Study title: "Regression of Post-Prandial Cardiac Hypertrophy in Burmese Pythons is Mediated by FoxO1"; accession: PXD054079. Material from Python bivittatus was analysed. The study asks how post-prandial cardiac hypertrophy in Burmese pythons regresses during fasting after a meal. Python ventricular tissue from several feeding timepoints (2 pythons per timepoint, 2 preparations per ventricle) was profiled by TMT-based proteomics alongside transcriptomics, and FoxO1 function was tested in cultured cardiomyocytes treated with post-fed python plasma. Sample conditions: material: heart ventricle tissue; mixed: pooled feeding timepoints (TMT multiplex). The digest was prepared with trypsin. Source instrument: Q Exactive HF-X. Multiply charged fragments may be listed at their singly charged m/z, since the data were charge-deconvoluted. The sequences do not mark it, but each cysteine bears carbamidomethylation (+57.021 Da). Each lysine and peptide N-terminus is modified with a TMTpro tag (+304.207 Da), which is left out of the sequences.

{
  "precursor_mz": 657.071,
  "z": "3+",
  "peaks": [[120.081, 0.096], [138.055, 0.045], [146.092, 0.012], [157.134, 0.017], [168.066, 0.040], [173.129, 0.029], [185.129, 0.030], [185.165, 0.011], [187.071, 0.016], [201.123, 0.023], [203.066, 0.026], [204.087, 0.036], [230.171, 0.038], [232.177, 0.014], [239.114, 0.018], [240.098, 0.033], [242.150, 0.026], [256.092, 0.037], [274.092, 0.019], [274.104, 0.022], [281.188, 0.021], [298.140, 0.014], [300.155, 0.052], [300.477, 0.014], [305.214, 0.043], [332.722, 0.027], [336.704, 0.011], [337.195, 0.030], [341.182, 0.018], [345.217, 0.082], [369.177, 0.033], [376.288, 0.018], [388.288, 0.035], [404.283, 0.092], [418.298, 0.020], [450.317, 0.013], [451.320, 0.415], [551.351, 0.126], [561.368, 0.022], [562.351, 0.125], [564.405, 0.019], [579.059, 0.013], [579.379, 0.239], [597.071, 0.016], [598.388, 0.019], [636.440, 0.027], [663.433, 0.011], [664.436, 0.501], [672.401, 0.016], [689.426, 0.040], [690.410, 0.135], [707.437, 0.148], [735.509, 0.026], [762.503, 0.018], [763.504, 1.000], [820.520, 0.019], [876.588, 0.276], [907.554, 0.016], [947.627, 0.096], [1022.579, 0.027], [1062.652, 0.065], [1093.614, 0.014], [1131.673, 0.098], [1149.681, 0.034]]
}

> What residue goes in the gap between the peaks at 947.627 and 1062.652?
Gap 115.025: aspartate (D), residue mass 115.027.

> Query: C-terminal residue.
Residue: lysine (K).

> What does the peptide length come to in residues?
It contains 12 residues.

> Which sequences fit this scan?
VFLVIADSLQQK
Conf.: 99%

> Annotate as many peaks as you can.
763.504: b4, 664.436: b3, 451.320: y1, 876.588: b5, 579.379: y2, 707.437: y3, 690.410: y3-NH3, 551.351: b2, 562.351: y2-NH3, 1131.673: b8-H2O, 947.627: b6, 120.081: F immonium, 404.283: b1, 1062.652: b7, 300.155: int. IAD, 305.214: tag ion, 689.426: y3-H2O, 256.092: int. ADS-H2O, 1149.681: b8, 185.129: int. IA, 173.129: int. SL-CO, 1022.579: y6, 636.440: a3, 203.066: int. DS, 735.509: a4, 242.150: int. LQ, 201.123: int. SL, 274.104: int. ADS, 561.368: y2-H2O, 820.520: y4, 376.288: a1, 157.134: int. IA-CO, 187.071: int. AD, 907.554: y5, 1093.614: y7